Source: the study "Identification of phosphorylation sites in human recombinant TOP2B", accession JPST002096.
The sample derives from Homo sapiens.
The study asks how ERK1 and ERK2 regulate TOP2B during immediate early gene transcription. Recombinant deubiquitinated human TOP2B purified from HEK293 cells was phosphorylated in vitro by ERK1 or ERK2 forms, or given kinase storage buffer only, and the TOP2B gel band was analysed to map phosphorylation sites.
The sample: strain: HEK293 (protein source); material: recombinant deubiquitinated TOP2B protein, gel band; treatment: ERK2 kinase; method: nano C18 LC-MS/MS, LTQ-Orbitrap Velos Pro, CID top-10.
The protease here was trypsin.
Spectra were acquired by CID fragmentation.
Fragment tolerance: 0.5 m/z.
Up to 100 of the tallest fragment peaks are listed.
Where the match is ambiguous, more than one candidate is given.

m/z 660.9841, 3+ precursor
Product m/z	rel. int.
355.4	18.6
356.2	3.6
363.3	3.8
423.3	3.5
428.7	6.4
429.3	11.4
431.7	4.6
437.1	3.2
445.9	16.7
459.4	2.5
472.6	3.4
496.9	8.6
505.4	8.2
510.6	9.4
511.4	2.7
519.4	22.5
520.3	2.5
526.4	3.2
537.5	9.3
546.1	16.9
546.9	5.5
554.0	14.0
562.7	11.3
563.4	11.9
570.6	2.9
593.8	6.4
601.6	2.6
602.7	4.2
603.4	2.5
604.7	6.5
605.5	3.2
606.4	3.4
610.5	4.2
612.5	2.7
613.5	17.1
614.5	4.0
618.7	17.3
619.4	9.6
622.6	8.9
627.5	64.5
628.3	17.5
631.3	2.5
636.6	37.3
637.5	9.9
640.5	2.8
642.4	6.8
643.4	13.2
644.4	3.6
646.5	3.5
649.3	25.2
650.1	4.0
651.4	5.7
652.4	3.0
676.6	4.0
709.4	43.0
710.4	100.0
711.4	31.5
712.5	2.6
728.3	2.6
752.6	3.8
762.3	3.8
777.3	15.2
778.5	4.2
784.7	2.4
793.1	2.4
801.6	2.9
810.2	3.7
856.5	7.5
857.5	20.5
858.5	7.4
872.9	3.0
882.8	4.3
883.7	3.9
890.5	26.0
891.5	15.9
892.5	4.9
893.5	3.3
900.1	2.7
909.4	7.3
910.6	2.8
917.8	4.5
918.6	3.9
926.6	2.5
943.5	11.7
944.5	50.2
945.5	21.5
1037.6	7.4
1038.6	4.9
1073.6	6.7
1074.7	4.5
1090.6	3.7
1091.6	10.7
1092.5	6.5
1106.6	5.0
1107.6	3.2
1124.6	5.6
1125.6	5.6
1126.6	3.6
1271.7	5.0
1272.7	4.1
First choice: KSQDFGNLFSFPSYSQ[Deamidated]K, 0.95
Precursor error: +2.0 ppm | Explained intensity: 55% | Backbone bonds with an ion: 7 of 16 | Taxon: Homo sapiens | Neutral mass: 1979.930 Da
Fragment assignments: y3 = 363.3, y7^2 = 429.3, b8^2 = 445.9, b9^2 = 519.4, y9-H2O^2 = 537.5, y9^2 = 546.1, b10-H2O^2 = 554.0, b10^2 = 562.7, b5 = 606.4, b11-H2O^2 = 627.5, b11^2 = 636.6, y6 = 710.4, y6 iso1 = 711.4, b7 = 777.3, b7 iso1 = 778.5, y7 = 857.5, y7 iso1 = 858.5, b8 = 890.5, b8 iso1 = 891.5, y8 = 944.5, y8 iso1 = 945.5, b9 = 1037.6, b9 iso1 = 1038.6, y9 = 1091.6, y9 iso1 = 1092.5, b10 = 1124.6, b11 = 1271.7, b11 iso1 = 1272.7